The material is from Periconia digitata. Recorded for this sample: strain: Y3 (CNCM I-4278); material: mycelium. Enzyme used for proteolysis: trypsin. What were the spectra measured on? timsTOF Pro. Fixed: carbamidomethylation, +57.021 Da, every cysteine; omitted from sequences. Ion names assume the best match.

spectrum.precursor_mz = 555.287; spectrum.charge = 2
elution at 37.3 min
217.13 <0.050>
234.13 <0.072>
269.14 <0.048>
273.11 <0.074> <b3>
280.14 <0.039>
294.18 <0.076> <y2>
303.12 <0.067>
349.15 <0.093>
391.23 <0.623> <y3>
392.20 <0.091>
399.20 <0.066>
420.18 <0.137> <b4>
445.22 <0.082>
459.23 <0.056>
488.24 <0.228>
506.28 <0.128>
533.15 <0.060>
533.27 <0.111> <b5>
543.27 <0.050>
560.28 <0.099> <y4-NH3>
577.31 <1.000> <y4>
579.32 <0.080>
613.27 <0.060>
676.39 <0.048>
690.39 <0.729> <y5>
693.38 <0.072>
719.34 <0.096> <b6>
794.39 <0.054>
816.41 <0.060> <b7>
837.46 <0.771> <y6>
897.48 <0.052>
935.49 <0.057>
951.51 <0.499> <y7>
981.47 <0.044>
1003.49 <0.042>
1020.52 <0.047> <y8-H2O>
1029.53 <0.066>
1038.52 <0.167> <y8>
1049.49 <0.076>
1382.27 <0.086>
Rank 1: ASNFLWPFK
Assignment confidence: 0.99
Cleavages seen: 7 of 8 | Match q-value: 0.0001